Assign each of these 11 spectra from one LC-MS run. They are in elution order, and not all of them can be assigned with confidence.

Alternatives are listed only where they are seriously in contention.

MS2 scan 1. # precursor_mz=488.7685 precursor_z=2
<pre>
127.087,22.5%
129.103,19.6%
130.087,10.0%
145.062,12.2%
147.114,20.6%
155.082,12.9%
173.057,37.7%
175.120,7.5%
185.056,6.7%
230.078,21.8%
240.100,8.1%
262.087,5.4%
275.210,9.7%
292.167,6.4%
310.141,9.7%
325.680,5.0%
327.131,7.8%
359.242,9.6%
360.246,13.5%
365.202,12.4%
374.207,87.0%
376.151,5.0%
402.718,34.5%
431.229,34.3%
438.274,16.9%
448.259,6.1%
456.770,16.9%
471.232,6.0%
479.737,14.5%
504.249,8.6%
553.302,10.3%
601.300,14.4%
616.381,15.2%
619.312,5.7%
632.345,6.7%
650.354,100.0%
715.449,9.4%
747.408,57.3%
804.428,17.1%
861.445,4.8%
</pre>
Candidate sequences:
  M[Oxidation]NVEKALR [fairly confident, 90%]
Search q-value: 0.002
Protein's organism: Acididesulfobacillus acetoxydans
Residues the ladder does not order: M1-N2, E4-K5, A6-L7
Assignments: y1 175.120; b2 262.087; y3 359.242; precursor-CH4SO(2+) 456.770; y5 616.381; y6 715.449

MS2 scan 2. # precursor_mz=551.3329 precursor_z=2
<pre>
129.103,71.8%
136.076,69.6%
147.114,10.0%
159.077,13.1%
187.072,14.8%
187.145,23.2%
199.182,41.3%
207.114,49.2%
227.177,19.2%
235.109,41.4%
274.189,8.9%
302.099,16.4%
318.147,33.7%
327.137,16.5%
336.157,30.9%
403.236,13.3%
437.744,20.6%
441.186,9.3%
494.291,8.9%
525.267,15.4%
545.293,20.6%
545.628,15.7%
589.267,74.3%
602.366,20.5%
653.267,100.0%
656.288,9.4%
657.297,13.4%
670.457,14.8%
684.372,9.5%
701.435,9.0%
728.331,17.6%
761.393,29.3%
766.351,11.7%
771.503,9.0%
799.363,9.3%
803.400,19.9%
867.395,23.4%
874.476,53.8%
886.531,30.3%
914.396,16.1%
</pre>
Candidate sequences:
  SKDTPIVTIK [fairly confident, 90%]
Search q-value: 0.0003
Protein's organism: Acididesulfobacillus acetoxydans
Residues the ladder does not order: S1-K2, P5-I9
Assignments: y1-H2O 129.103; y1 147.114; y6 670.457; y7 771.503; y8 886.531
Looks chimeric with: YATLPDM[Oxidation]M[Oxidation]K [z=2] - b2 235.109; b3 336.157; y3 441.186; y5 653.267; y6 766.351; y7 867.395

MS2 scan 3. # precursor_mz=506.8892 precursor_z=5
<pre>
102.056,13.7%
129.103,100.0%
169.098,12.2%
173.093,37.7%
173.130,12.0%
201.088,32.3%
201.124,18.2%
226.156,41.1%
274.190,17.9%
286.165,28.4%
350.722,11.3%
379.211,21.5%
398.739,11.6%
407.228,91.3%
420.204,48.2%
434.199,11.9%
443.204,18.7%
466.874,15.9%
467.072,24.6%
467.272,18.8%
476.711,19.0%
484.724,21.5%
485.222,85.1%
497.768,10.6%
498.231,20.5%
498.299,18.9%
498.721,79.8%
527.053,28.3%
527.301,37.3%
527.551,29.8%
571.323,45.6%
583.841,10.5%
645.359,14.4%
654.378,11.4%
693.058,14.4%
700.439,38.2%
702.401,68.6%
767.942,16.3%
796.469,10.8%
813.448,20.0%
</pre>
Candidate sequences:
  AEPKPAEVRESIAKVEPKPAEVR [tentative, 50%]
  VEPKPAEVRESIAKAEPKPAEVR [doubtful, 10%]
Assignments, assuming the first: imm E 102.056; a2 173.093; b2 201.088; y2 274.190; y5(2+) 286.165; y7(2+) 398.739; y21(5+) 466.874; y21(5+) isotope 467.072; y21(5+) 2nd isotope 467.272; y5 571.323; y19(3+) 702.401; y14-H2O(2+) 767.942; y7 796.469

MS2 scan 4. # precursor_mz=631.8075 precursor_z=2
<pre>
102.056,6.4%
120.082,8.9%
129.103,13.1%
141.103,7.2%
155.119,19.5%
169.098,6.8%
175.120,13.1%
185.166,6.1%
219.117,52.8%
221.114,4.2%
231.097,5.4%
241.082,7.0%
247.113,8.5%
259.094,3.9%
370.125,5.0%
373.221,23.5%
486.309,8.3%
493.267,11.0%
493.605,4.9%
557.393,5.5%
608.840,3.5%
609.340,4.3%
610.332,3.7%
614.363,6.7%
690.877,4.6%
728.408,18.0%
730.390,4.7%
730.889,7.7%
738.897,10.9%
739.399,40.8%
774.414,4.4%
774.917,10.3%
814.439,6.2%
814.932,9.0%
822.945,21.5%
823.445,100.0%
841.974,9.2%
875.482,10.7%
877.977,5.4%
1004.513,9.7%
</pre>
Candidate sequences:
  EEEFNQLPTR [confident, 99%]
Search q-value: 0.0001
Protein's organism: Acididesulfobacillus acetoxydans
Residues the ladder does not order: P8-T9
Assignments: a1 102.056; imm F 120.082; y1 175.120; a2 231.097; b2-H2O 241.082; b2 259.094; b3-H2O 370.125; y3 373.221; y4 486.309; y5 614.363; y6 728.408; y7 875.482; y8 1004.513

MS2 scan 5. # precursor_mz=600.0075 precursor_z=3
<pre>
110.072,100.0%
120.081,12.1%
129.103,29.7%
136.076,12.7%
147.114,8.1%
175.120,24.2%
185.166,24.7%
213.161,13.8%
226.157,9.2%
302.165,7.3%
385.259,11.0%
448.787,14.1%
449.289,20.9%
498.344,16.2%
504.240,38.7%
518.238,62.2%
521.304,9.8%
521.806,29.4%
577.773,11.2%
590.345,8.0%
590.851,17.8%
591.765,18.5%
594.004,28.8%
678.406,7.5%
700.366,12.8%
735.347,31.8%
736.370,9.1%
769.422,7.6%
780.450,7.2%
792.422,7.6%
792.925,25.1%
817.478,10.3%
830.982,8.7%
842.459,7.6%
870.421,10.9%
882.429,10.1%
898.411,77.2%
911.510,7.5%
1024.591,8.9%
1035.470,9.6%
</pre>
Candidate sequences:
  HTGFPKIEASGLKGSLR [fairly confident, 85%]
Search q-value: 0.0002
Protein's organism: Acididesulfobacillus acetoxydans
Residues the ladder does not order: G3-F4, P5-L16
Assignments: imm H 110.072; imm F 120.081; y1 175.120; precursor-H2O(3+) 594.004; y13(2+) 678.406; y15(2+) 780.450; y16(2+) 830.982

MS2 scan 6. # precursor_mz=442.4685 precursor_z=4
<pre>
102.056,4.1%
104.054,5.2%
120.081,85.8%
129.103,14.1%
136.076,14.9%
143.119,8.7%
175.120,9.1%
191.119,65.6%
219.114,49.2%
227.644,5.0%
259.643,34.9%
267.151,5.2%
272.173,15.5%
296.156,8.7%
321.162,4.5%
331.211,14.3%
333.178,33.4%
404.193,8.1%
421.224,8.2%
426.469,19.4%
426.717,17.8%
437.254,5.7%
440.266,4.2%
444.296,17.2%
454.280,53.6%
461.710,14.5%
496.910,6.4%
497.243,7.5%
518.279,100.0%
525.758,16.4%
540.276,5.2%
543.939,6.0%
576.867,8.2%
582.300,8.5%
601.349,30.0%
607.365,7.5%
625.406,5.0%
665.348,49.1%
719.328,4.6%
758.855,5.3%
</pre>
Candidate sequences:
  M[Oxidation]IEDVLKDSEERMR [fairly confident, 90%]
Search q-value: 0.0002
Protein's organism: Acididesulfobacillus acetoxydans
Residues the ladder does not order: M1-V5, S9-E10, E11-M13
Assignments: imm E 102.056; imm M 104.054; y1 175.120; y4(2+) 296.156; y6(2+) 404.193; precursor-CH4SO(4+) 426.469; precursor-CH4SO(4+) isotope 426.717; y7(2+) 461.710; y8(2+) 525.758; y9(2+) 582.300

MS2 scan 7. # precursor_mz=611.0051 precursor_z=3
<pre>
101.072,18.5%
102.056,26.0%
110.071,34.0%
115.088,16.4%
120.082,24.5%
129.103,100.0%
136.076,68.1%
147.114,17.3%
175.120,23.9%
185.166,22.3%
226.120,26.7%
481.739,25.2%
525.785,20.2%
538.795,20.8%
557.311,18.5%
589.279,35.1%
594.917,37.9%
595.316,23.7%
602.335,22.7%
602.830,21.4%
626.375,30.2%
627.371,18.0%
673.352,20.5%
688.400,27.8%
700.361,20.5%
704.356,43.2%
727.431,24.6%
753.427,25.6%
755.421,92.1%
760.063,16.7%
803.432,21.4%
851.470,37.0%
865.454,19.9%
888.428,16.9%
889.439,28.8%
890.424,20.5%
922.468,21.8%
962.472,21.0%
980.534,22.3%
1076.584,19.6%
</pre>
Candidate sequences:
  RLLGWEPQYAGKDGLK [fairly confident, 90%]
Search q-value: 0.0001
Protein's organism: Acididesulfobacillus acetoxydans
Residues the ladder does not order: R1-W5, P7-Q8, A10-L15
Assignments: imm Q 101.072; imm E 102.056; y1-H2O 129.103; imm Y 136.076; y1 147.114; y10(2+) 538.795; b5 626.375; y7 688.400; a6 727.431; b6 755.421; y8 851.470; b8 980.534; y10 1076.584

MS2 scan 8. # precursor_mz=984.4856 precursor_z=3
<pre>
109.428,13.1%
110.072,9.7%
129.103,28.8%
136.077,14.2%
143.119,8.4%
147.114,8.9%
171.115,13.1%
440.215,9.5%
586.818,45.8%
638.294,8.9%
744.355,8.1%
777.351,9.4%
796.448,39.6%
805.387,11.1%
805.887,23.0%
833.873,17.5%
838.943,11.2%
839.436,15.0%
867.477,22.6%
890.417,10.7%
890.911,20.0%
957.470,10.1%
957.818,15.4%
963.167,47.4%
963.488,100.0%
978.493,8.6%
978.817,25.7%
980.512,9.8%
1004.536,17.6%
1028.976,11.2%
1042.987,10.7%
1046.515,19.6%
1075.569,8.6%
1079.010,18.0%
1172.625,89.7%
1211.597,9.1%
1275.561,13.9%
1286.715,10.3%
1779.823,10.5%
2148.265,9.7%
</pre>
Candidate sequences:
  AVETGRM[Oxidation]WVNDYNNLPAHAPFGGYKK [fairly confident, 90%]
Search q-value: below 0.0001
Protein's organism: Acididesulfobacillus acetoxydans
Residues the ladder does not order: A1-V2, E3-V9, N10-D11, Y12-N14, P20-K25
Assignments: imm H 110.072; y1-H2O 129.103; imm Y 136.077; a2 143.119; y1 147.114; b2 171.115; b5-H2O 440.215; y11(2+) 586.818; b11(2+) 638.294; y7 796.448; b14(2+) 833.873; y15(2+) 838.943; y8 867.477; b15(2+) 890.417; b15(2+) isotope 890.911; precursor-H2O(3+) 978.493; precursor-NH3(3+) 978.817; y9 1004.536; b18(2+) 1042.987; b9 1046.515; y10 1075.569; y11 1172.625; b15 1779.823

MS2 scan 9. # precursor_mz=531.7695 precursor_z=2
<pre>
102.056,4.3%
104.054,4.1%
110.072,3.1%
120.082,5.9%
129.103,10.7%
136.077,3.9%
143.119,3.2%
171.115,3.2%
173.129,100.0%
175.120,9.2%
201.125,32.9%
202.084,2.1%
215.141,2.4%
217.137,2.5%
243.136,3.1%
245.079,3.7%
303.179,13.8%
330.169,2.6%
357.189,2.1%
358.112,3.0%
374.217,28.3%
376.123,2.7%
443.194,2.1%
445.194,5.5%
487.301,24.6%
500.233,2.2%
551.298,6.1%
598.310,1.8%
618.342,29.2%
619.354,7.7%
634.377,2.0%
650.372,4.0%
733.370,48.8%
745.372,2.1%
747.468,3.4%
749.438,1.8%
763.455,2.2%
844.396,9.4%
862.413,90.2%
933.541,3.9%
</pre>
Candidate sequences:
  SLEDMLAGAR [confident, 99%]
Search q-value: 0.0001
Protein's organism: Acididesulfobacillus acetoxydans
Residues the ladder does not order: S1-L2, G8-A9
Assignments: imm E 102.056; imm M 104.054; a2 173.129; y1 175.120; b2 201.125; int. LE-CO 215.141; int. LE 243.136; int. ED 245.079; y3 303.179; b3 330.169; y4-NH3 357.189; int. EDM-H2O 358.112; y4 374.217; int. EDM 376.123; b4 445.194; y5 487.301; y6 618.342; y7 733.370; y8-H2O 844.396; y8 862.413

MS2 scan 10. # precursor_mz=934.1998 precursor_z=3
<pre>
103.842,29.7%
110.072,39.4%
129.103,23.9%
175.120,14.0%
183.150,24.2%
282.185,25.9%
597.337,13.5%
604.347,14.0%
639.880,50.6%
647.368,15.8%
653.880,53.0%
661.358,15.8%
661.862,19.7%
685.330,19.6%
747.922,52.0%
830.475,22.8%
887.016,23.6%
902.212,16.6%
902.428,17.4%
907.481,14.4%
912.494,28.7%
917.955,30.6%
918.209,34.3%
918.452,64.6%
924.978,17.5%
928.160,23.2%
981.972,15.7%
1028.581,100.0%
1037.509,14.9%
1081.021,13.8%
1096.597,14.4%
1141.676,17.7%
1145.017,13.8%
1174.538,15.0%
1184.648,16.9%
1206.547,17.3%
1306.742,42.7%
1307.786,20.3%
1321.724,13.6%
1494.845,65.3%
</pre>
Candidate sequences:
  NLREGDKVPLALPGAQLPNGLTIQASK [fairly confident, 90%]
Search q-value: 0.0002
Protein's organism: Acididesulfobacillus acetoxydans
Residues the ladder does not order: N1-D6, K7-V8, P9-A11, P13-Q16, P18-L21, T22-I23, Q24-K27
Assignments: y1-H2O 129.103; int. PLA 282.185; b11(2+) 597.337; y6 647.368; b12(2+) 653.880; y13-H2O(2+) 661.862; b6 685.330; y15(2+) 747.922; b16(2+) 830.475; b17(2+) 887.016; b8 912.494; y10 1028.581; y11 1141.676; b23(2+) 1184.648; b12 1306.742; y15 1494.845

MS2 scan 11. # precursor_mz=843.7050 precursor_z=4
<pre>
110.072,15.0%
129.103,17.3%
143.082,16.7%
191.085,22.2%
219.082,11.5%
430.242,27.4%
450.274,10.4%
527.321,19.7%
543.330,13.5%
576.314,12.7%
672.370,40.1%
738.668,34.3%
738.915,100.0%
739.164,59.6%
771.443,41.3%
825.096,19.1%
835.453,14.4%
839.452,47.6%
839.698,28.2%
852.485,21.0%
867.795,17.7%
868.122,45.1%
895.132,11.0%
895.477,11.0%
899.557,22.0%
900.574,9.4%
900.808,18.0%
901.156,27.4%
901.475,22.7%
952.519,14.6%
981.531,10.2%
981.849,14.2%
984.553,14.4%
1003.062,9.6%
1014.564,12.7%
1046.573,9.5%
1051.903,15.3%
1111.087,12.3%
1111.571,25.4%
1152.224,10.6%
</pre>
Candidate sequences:
  SMSDPIADFLTRIRNAGLVYHDKVEIPASR [fairly confident, 90%]
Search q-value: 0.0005
Protein's organism: Acididesulfobacillus acetoxydans
Residues the ladder does not order: S1-M2, S3-D4, P5-D8, F9-Y20, P27-R30
Assignments: imm H 110.072; a2 191.085; b2 219.082; y4 430.242; y8(2+) 450.274; y5 543.330; y10(2+) 576.314; y6 672.370; y7 771.443; b22(3+) 825.096; precursor-NH3(4+) 839.452; precursor-NH3(4+) isotope 839.698; y22(3+) 852.485; b23(3+) 867.795; b24(3+) 900.808; b26(3+) 981.531; y26(3+) 984.553; y9 1014.564; y28(3+) 1051.903; b20(2+) 1111.087

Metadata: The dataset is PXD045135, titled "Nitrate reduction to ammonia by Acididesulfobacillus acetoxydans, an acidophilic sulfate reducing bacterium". The sample derives from Acididesulfobacillus acetoxydans. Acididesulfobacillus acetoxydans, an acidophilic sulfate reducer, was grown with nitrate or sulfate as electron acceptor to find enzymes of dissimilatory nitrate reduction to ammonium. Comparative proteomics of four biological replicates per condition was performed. Experimental condition: strain: DSM 29876; material: cells; medium: anoxic basal medium with glycerol and yeast extract; time: mid-exponential phase; treatment: sulfate as electron acceptor (20 mM sulfate). Proteolysis was carried out with trypsin. Tandem mass spectra were obtained on Orbitrap Exploris 480 by means of HCD fragmentation.